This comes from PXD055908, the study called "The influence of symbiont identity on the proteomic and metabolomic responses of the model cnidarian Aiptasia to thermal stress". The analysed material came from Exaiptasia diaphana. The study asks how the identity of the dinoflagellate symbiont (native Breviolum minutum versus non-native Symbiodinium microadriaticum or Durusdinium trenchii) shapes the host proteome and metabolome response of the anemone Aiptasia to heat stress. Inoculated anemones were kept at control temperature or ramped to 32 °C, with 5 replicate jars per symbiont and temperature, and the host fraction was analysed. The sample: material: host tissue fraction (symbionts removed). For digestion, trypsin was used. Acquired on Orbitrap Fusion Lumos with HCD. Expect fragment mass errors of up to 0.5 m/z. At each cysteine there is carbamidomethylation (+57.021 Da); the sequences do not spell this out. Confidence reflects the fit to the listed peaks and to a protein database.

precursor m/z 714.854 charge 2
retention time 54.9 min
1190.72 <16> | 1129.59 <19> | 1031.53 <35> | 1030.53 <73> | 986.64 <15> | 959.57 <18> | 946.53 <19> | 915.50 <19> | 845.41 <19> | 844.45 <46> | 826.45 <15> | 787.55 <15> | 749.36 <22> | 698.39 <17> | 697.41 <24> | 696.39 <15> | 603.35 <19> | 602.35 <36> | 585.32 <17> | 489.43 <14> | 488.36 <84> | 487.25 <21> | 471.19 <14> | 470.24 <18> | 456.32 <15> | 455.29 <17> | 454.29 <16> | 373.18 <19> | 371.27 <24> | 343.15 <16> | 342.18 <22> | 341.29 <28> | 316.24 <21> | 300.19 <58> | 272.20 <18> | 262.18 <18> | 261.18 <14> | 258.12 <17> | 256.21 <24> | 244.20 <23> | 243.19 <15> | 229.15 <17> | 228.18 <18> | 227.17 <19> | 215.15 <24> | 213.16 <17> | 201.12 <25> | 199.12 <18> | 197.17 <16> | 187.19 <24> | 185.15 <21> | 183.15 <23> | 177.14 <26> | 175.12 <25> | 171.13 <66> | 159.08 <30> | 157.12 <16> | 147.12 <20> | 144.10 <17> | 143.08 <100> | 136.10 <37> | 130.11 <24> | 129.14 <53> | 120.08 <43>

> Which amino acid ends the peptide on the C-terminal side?
Lysine (K).

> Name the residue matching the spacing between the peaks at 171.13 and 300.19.
The observed gap, 129.06, agrees with the residue mass of glutamate (E), 129.04.

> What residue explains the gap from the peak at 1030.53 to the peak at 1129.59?
The gap is 99.06, which matches valine (V), residue mass 99.07.

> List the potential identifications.
* GIEVWELNPEDK (confidence 99%)

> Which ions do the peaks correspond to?
a2 143.08 | y4 488.36 | y8 1030.53 | b2 171.13 | b3 300.19 | y1-H2O 129.14 | y7 844.45 | y5 602.35 | y8+i 1031.53 | imm. W 159.08 | a4 371.27 | y6-H2O 697.41 | y2-H2O 244.20 | y1 147.12 | y7+i 845.41 | y3-H2O 373.18 | y9 1129.59 | y5+i 603.35 | y2 262.18 | a3 272.20 | y4-H2O 470.24 | b5 585.32 | b6-H2O 696.39 | y7-H2O 826.45 | y4+i 489.43

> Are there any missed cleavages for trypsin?
No missed cleavages.

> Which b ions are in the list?
b2, b3 and b5.

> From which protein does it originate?
Probable glycerol kinase (A0A913XFZ2), residues 502 to 513; number of other genes with the same peptide: 1.